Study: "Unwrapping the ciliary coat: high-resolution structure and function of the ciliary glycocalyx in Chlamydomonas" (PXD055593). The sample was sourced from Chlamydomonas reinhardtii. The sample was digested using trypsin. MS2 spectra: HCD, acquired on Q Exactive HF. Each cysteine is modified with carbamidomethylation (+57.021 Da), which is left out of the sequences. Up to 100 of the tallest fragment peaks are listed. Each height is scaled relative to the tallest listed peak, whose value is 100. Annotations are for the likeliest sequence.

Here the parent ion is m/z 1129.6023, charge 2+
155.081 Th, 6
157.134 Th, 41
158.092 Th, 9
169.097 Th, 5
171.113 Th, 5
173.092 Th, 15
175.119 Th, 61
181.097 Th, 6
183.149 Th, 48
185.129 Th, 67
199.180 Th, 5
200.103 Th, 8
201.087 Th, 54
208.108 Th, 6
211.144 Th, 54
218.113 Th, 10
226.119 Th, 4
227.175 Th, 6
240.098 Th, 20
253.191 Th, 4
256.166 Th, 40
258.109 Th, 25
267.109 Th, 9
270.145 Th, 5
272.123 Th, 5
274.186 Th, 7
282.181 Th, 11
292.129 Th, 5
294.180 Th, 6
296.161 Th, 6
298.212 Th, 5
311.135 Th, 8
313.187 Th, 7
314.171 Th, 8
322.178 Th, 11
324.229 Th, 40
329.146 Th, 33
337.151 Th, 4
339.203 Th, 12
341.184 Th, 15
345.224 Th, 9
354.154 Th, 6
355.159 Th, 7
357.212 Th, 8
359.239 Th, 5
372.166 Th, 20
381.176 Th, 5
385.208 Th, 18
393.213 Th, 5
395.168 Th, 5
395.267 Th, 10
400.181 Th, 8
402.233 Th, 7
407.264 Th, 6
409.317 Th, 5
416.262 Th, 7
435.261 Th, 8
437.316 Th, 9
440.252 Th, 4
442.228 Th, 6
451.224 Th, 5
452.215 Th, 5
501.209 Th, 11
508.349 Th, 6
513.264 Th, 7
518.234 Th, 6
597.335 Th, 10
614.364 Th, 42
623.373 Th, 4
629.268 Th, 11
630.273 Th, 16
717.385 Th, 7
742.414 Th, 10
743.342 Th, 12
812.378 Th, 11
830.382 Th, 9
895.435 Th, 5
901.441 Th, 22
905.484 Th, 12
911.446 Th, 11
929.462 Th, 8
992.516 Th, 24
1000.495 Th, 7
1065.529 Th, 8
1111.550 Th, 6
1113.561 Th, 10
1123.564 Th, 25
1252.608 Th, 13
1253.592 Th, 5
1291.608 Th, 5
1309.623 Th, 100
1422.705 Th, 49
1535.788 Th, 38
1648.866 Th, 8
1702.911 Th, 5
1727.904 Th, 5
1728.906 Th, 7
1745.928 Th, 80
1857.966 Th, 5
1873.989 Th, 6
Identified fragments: internal TA-H2O 155.081 | a2 157.134 | y1-NH3 158.092 | internal LG 171.113 | internal TA 173.092 | y1 175.119 | internal PI-CO 183.149 | b2 185.129 | internal IL-CO 199.180 | internal AE 201.087 | internal PI 211.144 | internal QP 226.119 | internal IL 227.175 | internal EQ-H2O 240.098 | b3 256.166 | internal EQ 258.109 | internal PTA 270.145 | y2 274.186 | internal YQ 292.129 | internal LAE-H2O 296.161 | internal AEQ-H2O 311.135 | internal LAE 314.171 | internal PIL 324.229 | internal AEQ 329.146 | internal EQP-H2O 337.151 | internal QPI 339.203 | internal PTAA 341.184 | y3 345.224 | internal EQP 355.159 | a4 357.212 | b4 385.208 | y4 416.262 | internal PILL 437.316 | internal PTAAV 440.252 | internal LAEQ 442.228 | b5 513.264 | y6-NH3 597.335 | y6 614.364 | internal PILLGE 623.373 | y7 742.414 | y8 905.484 | y9 992.516 | y10 1123.564 | y11 1252.608 | y12-H2O 1291.608 | y12 1309.623 | y13 1422.705 | y14 1535.788 | y15 1648.866 | y16-H2O 1727.904 | y16-NH3 1728.906 | y16 1745.928 | y17 1873.989
Best hit: ALAEQPILLGEMSYQPTAAVR
Posterior probability: 99%
Formula: C100H164N26O31S
Calculated monoisotopic mass: 2257.1777 Da
Mass error: +5.5 ppm
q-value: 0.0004
Protein's organism: Chlamydomonas reinhardtii
Precursor neutral mass: 2257.190 Da